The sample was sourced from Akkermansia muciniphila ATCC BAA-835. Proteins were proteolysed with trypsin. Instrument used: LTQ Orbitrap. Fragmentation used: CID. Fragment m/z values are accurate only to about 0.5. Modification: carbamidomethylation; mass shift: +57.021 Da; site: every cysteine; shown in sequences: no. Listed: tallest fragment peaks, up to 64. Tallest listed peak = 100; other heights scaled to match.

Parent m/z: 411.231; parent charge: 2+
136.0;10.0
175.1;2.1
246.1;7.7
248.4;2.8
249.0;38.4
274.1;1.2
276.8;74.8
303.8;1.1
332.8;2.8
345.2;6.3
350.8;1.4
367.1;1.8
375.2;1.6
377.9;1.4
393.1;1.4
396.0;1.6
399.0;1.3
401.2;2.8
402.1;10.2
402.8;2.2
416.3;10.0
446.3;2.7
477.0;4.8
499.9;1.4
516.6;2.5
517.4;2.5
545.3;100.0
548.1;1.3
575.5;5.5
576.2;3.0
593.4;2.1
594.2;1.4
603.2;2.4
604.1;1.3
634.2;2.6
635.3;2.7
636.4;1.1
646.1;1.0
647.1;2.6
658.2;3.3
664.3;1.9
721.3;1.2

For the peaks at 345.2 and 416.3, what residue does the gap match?
Gap: 71.1 | Match: alanine (A) | Residue mass: 71.0

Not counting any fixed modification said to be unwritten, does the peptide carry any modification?
No, none.

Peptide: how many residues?
Number of residues: 7.

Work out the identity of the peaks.
- y1, 175.1
- y2, 246.1
- y3, 345.2
- y4, 416.3
- y5, 545.3
- y6, 658.2
- b2, 276.8
- b4, 477.0
- b5, 576.2
- b6, 647.1
- a2, 249.0
- prec-H2O²⁺, 402.1

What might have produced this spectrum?
1. YLEAVAR (prob. 0.99)

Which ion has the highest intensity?
The ion at m/z 545.3 is y5, corresponding to the last 5 residues (EAVAR), charge 1+.

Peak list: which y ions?
y1, y2, y3, y4, y5 and y6.

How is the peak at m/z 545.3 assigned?
m/z 545.3 corresponds to y5, i.e. the last 5 residues (EAVAR), charge 1+.